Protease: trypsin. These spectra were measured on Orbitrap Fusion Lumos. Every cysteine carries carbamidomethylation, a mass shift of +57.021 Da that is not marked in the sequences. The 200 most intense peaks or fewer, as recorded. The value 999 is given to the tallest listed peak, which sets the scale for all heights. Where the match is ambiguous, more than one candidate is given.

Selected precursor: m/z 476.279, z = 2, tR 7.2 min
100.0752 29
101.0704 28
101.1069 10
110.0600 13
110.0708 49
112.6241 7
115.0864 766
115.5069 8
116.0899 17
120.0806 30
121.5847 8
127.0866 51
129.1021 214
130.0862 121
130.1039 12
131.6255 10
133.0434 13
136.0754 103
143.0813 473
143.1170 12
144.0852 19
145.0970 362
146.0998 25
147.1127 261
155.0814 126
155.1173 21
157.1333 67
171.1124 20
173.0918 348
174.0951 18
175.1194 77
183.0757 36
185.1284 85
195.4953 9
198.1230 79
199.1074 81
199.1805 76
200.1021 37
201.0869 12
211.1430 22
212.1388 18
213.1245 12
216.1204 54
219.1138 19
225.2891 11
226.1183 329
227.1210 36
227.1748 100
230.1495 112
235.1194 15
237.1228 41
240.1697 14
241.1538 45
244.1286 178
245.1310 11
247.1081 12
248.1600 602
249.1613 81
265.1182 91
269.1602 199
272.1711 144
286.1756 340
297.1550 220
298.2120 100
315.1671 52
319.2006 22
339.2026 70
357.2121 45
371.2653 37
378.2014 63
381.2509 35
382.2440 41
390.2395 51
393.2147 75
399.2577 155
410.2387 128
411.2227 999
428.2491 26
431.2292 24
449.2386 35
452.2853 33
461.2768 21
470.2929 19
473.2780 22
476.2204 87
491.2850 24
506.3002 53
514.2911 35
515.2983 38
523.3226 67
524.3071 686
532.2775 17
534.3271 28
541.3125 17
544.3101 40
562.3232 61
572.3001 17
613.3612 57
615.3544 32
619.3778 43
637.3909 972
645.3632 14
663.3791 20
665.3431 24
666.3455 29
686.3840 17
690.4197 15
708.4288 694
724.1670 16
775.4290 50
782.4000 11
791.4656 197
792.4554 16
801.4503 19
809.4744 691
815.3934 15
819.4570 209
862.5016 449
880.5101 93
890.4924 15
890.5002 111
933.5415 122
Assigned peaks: 147.11 y1 +K; 248.16 y2 +T; 411.22 y3 +Y; 524.31 y4 +I; 637.39 y5 +L; 319.20 y5++; 708.43 y6 +A; 809.47 y7 +T; 880.51 y8 +A; 143.08 b2 +AA; 244.13 b3 +T; 315.17 b4 +A; 428.25 b5 +L; 129.10 y1-H2O; 130.09 y1-NH3; 230.15 y2-H2O; 393.21 y3-H2O; 506.30 y4-H2O; 619.38 y5-H2O; 690.42 y6-H2O; 791.47 y7-H2O; 792.46 y7-NH3; 862.50 y8-H2O; 226.12 b3-H2O; 297.16 b4-H2O; 410.24 b5-H2O; 523.32 b6-H2O; 686.38 b7-H2O; 115.09 a2; 145.10 internal-AT-CO; 155.08 internal-AT-H2O; 157.13 internal-AL-CO; 173.09 internal-AT; 185.13 internal-AL; 199.18 internal-LI-CO; 227.17 internal-LI; 237.12 internal-YT-CO; 247.11 internal-YT-H2O; 265.12 internal-YT; 286.18 internal-TAL; 298.21 internal-ALI; 357.21 internal-ATAL; 378.20 internal-IYT; 390.24 internal-LIY; 399.26 internal-TALI; 461.28 internal-ALIY; 491.29 internal-LIYT; 101.11 imm(K); 136.08 imm(Y); 116.09 a2 isotope; 130.10 y1-H2O isotope; 144.09 b2 isotope; 146.10 internal-AT-CO isotope; 174.10 internal-AT isotope; 227.12 b3-H2O isotope; 245.13 b3 isotope; 249.16 y2 isotope
Peptide call: AATALIYTK, probability 99%
Chemical formula: C44H74N10O13
Monoisotopic mass: 950.5437 Da
Matched intensity: 81%
Bond coverage: 8 of 8
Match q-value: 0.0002
Neutral mass: 950.543 Da
Residues whose order the peaks leave open: none